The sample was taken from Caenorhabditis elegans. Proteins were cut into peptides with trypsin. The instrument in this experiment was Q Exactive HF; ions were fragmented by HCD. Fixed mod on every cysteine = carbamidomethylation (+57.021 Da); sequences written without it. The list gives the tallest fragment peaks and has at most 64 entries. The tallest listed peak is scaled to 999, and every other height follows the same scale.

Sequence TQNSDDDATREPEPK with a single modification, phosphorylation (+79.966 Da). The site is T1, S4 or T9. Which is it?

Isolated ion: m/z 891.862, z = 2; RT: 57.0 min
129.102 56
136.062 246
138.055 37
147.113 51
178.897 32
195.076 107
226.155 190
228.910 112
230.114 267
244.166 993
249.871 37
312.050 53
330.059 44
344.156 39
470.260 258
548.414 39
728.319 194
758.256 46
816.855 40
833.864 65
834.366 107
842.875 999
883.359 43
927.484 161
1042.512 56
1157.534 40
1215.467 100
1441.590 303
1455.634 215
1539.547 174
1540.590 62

The modification is on S4: TQNS[Phospho]DDDATREPEPK. ion(s): b2 at 230.114 and b3 at 344.156 | fits: S4 | does not fit: T1. What is seen for y8 at 927.484, y9 at 1042.512 and y10 at 1157.534 fits S4 and does not fit T9.

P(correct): 99%
Fragment annotation:
| m/z | ion |
|---|---|
| 147.113 | y1 |
| 244.166 | y2 |
| 470.260 | y4 |
| 927.484 | y8 |
| 1042.512 | y9 |
| 1157.534 | y10 |
| 230.114 | b2 |
| 344.156 | b3 |
| 1539.547 | b13 |
| 129.102 | y1-H2O |
| 226.155 | y2-H2O |
| 1455.634 | y13-H3PO4 |
| 728.319 | y13-H3PO4++ |
| 758.256 | b7-H3PO4 |
| 1441.590 | b13-H3PO4 |
| 842.875 | parent-H3PO4++ |
| 883.359 | parent-NH3++ |